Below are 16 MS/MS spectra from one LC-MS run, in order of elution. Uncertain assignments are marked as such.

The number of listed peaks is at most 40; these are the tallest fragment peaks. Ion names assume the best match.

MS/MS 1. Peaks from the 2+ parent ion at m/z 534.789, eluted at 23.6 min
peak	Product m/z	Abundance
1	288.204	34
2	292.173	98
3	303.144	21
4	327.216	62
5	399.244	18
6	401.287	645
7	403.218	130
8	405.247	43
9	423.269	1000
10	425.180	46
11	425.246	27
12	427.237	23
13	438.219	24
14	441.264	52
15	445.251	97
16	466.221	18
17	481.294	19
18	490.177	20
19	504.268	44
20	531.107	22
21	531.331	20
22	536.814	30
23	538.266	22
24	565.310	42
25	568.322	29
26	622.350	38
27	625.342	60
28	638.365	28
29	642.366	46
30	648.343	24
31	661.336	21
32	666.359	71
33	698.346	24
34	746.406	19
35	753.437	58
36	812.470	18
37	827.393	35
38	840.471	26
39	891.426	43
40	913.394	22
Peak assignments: 403.218 (y(4)); 504.268 (y(5)); 827.393 (y(8)); 565.310 (b(5)); 666.359 (b(6)); 648.343 (b(6)-H2O); 638.365 (a(6))
Call: KIGEHTPSSL
Match confidence: 75%
Competing matches: none of these (confidence 25%)

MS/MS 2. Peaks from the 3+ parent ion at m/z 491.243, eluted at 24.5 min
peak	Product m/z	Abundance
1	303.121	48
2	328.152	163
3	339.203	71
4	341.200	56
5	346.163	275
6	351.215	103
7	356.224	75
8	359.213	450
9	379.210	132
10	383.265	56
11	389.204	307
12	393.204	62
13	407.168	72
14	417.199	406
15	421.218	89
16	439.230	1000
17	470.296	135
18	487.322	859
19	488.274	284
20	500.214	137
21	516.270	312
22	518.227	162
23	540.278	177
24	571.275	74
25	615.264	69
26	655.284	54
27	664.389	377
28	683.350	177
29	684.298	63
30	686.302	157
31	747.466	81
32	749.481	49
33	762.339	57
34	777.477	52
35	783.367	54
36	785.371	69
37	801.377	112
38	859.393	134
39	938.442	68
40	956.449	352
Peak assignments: 439.230 (y(4)); 540.278 (y(5)); 859.393 (y(8)); 956.449 (y(9)); 379.210 (b(4)); 516.270 (b(5)); 785.371 (b(8)); 421.218 (y(4)-H2O); 938.442 (y(9)-H2O); 351.215 (a(4)); 488.274 (a(5)); 346.163 (internal AHH); 407.168 (internal HPGD); 417.199 (internal AAHH); 518.227 (internal PGDFT)
Call: VAAHHPGDFTPSVH
Match confidence: 90%
Modifications: none

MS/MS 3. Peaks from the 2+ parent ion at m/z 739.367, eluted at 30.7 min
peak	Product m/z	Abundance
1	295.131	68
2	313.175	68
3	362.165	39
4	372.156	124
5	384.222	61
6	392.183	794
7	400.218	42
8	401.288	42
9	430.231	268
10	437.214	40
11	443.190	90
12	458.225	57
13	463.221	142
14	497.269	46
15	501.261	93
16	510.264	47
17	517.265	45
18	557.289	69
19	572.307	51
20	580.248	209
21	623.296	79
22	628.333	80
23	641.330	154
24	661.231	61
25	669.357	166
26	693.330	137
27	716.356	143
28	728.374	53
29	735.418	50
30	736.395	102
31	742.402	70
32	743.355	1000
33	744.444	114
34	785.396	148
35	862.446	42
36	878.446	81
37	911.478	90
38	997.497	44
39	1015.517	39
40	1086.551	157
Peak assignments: 295.131 (y(2)); 392.183 (y(3)); 463.221 (y(4)); 728.374 (y(6)); 785.396 (y(7)); 372.156 (b(4)); 443.190 (b(5)); 580.248 (b(6)); 693.330 (b(7)); 878.446 (b(9)); 1015.517 (b(10)); 1086.551 (b(11)); 997.497 (b(10)-H2O)
Call: [Acetyl]-ASGNAHIGKHAPEF
Match confidence: 99%
Modifications: acetylation on the N-terminus

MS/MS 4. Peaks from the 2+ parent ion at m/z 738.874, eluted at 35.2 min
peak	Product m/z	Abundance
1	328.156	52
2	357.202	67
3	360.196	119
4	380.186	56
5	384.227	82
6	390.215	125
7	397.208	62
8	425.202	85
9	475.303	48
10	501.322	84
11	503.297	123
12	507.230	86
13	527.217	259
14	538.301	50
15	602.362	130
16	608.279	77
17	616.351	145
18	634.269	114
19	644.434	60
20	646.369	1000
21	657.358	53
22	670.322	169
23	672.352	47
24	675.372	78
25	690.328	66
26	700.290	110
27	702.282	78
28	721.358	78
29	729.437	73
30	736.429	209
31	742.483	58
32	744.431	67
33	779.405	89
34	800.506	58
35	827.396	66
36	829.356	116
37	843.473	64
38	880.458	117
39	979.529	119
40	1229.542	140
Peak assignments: 634.269 (y(6)); 501.322 (b(4)); 616.351 (b(5)); 729.437 (b(6)); 843.473 (b(7)); 672.352 (b(12)++)
Call: MKKLDLNSDGQLD
Match confidence: 90%
Modifications: none

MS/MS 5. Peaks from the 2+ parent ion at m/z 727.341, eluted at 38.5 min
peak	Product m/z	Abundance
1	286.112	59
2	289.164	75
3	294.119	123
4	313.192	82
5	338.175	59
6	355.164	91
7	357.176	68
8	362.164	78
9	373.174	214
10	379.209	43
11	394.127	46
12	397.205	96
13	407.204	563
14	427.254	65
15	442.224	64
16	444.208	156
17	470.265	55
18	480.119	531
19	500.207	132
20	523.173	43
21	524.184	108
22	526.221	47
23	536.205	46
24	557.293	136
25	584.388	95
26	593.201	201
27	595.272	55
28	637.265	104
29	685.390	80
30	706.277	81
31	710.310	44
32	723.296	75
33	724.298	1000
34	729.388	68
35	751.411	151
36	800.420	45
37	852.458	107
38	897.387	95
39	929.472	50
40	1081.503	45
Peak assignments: 897.387 (y(7)); 1081.503 (y(9)); 373.174 (b(3)); 444.208 (b(4)); 557.293 (b(5)); 685.390 (b(6)); 800.420 (b(7)); 929.472 (b(8)); 355.164 (b(3)-H2O); 595.272 (b(10)-H2O++)
Call: DKEALKDEYDDL
Match confidence: 99%
Modifications: none

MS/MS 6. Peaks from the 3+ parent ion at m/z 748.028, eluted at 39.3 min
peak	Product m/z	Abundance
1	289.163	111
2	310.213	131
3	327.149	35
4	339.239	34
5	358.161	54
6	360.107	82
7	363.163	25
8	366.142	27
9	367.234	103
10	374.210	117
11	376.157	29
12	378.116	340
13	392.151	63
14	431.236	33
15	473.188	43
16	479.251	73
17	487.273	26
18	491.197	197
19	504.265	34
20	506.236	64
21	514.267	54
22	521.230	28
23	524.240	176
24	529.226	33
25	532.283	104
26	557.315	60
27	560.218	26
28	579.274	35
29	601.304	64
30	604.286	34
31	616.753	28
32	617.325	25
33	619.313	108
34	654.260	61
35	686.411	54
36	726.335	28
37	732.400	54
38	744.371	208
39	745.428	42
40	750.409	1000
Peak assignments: 378.116 (y(3)); 491.197 (y(4)); 654.260 (y(5)); 310.213 (b(3)); 367.234 (b(4)); 360.107 (y(3)-H2O); 473.188 (y(4)-H2O); 339.239 (a(4)); 358.161 (internal LDE)
Call: LPVGPPKSDDSPNRQYLDED
Match confidence: 90%
Modifications: none

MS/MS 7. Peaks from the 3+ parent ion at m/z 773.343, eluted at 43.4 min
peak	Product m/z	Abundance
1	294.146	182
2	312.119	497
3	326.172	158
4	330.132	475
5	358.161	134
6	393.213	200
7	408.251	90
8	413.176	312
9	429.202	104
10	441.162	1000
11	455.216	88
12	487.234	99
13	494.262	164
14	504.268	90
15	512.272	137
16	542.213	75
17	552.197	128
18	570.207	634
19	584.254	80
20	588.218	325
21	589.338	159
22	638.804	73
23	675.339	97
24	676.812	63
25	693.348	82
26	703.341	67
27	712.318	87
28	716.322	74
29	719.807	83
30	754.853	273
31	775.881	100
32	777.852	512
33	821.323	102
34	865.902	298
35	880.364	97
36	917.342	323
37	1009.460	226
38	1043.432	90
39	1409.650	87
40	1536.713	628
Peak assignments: 504.268 (y(4)); 638.804 (y(11)++); 865.902 (y(15)++); 330.132 (b(3)); 588.218 (b(5)); 358.161 (y(3)-H2O); 312.119 (b(3)-H2O); 441.162 (b(4)-H2O); 570.207 (b(5)-H2O); 326.172 (internal PDL); 455.216 (internal EPDL)
Call: EEAEEPDLEEDDDKAVKDEL
Match confidence: 60%
Competing matches: none of these (confidence 40%)

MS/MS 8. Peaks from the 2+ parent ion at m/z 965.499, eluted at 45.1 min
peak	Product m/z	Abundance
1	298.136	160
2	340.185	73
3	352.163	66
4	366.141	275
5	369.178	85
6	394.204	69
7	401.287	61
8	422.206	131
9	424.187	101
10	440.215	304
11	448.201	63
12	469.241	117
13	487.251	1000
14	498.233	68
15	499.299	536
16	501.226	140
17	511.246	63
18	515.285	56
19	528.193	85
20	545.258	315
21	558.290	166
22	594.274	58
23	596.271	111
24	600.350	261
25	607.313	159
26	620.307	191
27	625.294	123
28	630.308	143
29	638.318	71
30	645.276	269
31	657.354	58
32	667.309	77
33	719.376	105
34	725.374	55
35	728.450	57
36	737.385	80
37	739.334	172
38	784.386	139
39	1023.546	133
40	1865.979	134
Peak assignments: 499.299 (y(5)); 600.350 (y(6)); 728.450 (y(7)); 440.215 (b(4)); 638.318 (b(6)); 737.385 (b(7)); 422.206 (b(4)-H2O); 620.307 (b(6)-H2O); 719.376 (b(7)-H2O)
Call: [Gln->pyro-Glu]-QVTQPTVGM[Oxidation]NFKTPRGAV
Match confidence: 90%
Modifications: cyclisation to pyroglutamate on the N-terminus and oxidation on M9

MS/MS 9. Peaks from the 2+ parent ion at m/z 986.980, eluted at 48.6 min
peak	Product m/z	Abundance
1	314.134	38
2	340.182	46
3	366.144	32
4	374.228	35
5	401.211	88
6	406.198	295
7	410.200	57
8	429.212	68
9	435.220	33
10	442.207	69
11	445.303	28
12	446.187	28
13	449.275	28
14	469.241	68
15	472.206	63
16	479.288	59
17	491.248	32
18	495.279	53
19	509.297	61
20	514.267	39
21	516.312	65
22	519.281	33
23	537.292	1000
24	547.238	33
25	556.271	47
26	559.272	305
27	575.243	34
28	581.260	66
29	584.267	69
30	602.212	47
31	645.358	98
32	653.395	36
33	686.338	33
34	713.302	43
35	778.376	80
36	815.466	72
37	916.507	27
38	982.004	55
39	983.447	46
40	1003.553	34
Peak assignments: 516.312 (y(4)); 645.358 (y(5)); 815.466 (y(7)); 916.507 (y(8)); 1003.553 (y(9)); 469.241 (b(6)); 584.267 (b(7)); 713.302 (b(8)); 686.338 (y(12)-H2O++); 556.271 (a(7))
Call: GGGVPTDEEQSTGLEREVL
Match confidence: 90%
Modifications: none

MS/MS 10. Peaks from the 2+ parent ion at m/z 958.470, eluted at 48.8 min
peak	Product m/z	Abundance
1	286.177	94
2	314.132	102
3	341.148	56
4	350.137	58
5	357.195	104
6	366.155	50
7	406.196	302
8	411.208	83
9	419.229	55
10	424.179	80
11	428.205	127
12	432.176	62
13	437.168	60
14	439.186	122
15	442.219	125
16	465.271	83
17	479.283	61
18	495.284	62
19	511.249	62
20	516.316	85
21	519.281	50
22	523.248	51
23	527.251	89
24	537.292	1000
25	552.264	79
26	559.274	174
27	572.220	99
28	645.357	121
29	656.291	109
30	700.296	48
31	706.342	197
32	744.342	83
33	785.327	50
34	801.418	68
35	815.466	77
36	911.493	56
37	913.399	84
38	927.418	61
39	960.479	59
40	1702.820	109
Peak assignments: 516.316 (y(4)); 645.357 (y(5)); 815.466 (y(7)); 1702.820 (y(15)); 527.251 (b(6)); 656.291 (b(7)); 785.327 (b(8)); 913.399 (b(9)); 744.342 (y(13)-NH3++)
Call: GGVPTDEEQSTGLEREVL
Match confidence: 90%
Modifications: none

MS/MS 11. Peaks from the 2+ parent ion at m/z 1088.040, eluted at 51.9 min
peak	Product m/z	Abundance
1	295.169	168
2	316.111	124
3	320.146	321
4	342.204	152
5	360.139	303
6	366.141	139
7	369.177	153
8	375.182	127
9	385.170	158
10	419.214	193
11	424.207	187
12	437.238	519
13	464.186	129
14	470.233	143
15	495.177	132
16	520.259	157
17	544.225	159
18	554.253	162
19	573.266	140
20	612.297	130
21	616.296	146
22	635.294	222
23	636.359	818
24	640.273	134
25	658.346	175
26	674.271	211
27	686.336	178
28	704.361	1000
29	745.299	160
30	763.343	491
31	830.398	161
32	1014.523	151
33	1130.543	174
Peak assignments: 320.146 (y(3)); 419.214 (y(4)); 520.259 (y(5)); 635.294 (y(6)); 763.343 (y(7)); 544.225 (b(5)); 1014.523 (b(19)++)
Call: VEDEAETQKVLGLQDTVTAE
Match confidence: 90%
Modifications: none

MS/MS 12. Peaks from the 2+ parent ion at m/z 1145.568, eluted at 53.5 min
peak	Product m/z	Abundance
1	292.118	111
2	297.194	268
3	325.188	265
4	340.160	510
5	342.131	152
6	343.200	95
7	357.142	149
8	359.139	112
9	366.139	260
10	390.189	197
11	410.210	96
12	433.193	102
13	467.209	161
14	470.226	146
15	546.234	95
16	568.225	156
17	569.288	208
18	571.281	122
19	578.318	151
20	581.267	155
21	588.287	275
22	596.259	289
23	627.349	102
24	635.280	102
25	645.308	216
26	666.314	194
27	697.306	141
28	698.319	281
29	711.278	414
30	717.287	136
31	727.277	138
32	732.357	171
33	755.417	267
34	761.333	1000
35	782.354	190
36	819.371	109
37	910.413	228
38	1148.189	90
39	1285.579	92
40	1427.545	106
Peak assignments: 433.193 (y(4)); 596.259 (y(5)); 697.306 (y(6)); 755.417 (b(7)); 732.357 (b(14)-NH3++)
Call: ASIQARQPPVSEDTLTYADLD
Match confidence: 90%
Modifications: none

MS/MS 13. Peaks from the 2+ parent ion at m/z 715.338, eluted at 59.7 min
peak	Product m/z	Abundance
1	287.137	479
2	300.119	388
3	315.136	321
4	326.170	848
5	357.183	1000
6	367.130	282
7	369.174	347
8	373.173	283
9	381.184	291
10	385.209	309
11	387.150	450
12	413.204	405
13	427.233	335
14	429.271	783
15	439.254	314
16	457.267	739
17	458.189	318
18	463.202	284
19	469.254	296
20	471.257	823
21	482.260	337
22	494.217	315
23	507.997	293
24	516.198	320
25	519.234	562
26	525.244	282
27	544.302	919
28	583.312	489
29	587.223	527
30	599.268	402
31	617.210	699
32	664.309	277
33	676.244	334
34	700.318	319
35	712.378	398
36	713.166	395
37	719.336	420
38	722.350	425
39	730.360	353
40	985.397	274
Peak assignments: 457.267 (y(4)); 544.302 (y(5)); 730.360 (y(7)); 516.198 (b(5)); 587.223 (b(6)); 700.318 (b(7)); 439.254 (y(4)-H2O)
Call: AEEDAALGESPDLL
Match confidence: 90%
Modifications: none

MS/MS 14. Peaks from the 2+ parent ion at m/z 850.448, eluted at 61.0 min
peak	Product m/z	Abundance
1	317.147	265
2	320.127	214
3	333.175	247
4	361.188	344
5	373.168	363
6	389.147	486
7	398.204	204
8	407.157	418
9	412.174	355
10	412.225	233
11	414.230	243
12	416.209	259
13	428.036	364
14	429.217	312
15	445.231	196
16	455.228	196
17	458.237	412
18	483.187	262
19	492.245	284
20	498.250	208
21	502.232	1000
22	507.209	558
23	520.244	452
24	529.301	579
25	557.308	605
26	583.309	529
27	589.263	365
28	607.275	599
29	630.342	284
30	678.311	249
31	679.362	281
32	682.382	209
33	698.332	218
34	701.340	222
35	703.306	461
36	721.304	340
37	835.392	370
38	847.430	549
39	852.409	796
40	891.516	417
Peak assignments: 529.301 (y(6)); 630.342 (y(7)); 701.340 (b(8)); 414.230 (y(5)-H2O)
Call: TAAADTAVANAITPAAASL
Match confidence: 60%
Competing matches: none of these (confidence 40%)

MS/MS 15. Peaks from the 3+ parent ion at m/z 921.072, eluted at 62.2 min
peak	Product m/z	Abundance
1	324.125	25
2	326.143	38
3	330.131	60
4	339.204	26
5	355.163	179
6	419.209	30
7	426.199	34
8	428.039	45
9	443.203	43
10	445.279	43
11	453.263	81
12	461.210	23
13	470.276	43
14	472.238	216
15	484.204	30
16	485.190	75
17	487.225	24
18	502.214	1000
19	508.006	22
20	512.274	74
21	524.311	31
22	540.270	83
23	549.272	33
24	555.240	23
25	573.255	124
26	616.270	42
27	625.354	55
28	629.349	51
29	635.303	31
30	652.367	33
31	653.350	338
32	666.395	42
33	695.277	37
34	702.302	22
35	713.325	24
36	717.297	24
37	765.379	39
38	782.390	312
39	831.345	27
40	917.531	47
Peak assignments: 502.214 (y(4)); 573.255 (y(5)); 702.302 (y(6)); 831.345 (y(7)); 330.131 (b(3)); 540.270 (b(5)); 653.350 (b(6)); 782.390 (b(7)); 484.204 (y(4)-H2O); 485.190 (y(4)-NH3); 555.240 (y(5)-H2O); 512.274 (a(5)); 355.163 (internal PQE); 426.199 (internal EAPQ); 487.225 (internal EPLM[Oxidation]); 713.325 (internal PLM[Oxidation]EPE)
Call: AEEPLIEPLM[Oxidation]EPEGESYEEAPQEE
Match confidence: 90%
Modifications: oxidation on M10

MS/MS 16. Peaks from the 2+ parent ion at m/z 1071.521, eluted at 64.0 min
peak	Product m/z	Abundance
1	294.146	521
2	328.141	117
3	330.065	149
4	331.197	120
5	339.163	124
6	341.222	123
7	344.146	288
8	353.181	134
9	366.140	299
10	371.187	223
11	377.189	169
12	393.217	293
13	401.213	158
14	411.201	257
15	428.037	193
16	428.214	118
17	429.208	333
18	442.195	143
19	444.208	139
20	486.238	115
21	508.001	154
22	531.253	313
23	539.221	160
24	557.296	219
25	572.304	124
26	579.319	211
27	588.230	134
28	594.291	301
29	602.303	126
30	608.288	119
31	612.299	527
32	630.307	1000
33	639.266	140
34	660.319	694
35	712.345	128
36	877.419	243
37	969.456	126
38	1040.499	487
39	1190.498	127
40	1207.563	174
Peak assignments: 294.146 (y(2)); 393.217 (y(3)); 877.419 (y(7)); 444.208 (b(5)); 630.307 (b(7)); 969.456 (b(10)); 1040.499 (b(11)); 339.163 (b(4)-H2O); 612.299 (b(7)-H2O); 411.201 (internal PNQA); 712.345 (internal PSNWVQ)
Call: STAPSSVPNQAPQPSNWVQF
Match confidence: 90%
Modifications: none

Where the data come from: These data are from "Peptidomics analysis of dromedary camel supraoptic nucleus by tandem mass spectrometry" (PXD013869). The sample derives from Camelus dromedarius. Conditions of this sample: run type: fraction series; material: supraoptic nucleus; setting: winter; extract: aqueous 2,5-dihydroxybenzoic acid extract, C18 HPLC fraction. Keep in mind that nobody digested this sample with a protease before measuring it. Instrument: impact HD.